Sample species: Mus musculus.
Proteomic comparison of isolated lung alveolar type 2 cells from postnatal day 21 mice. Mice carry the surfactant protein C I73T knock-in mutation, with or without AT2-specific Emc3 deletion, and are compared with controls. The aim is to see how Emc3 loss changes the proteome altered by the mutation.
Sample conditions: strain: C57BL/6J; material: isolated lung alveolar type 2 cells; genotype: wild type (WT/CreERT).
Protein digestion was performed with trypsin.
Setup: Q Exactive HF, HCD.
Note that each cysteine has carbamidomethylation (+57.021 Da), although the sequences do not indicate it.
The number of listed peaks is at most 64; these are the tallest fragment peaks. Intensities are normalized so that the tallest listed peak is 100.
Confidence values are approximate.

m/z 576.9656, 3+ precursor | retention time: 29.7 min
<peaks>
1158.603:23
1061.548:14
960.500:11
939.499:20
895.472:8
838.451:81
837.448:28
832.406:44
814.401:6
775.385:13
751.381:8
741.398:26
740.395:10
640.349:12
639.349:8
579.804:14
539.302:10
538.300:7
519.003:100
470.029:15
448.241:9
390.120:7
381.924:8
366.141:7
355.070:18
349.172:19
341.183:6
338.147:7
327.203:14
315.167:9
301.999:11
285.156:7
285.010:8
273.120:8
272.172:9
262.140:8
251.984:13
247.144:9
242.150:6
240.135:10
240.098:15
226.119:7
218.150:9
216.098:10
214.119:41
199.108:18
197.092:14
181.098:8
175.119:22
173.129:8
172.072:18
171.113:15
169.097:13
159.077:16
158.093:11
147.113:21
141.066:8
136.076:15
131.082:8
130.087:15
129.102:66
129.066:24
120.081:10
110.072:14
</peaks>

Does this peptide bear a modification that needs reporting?
Nope.

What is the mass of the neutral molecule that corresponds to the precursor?
1727.875 Da, which is the difference m/z − 1.00728 multiplied by 3.

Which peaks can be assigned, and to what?
- b2+, 129.07
- y1-H2O+, 129.10
- y1-NH3+, 130.09
- y1+, 147.11
- a3+, 158.09
- y2+, 262.14
- int GTN, 273.12
- int NGL, 285.16
- int PTK, 327.20
- y3+, 349.17
- y4+, 448.24
- y11++, 579.80
- b9-H2O+, 751.38
- y7+, 775.39
- y8-H2O+, 814.40
- y8+, 832.41
- y9+, 960.50
- y10+, 1061.55
- y11+, 1158.60

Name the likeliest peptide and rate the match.
GAGTNGLPTKGPTEVSDK, 99%
Another precursor seems to contribute: VNTPTTTVYR, 2+, precursor 576.31. Ions: y1+ 175.12, b2+ 214.12, b3+ 315.17, y4+ 538.30, y5+ 639.35, y6+ 740.40, y7+ 837.45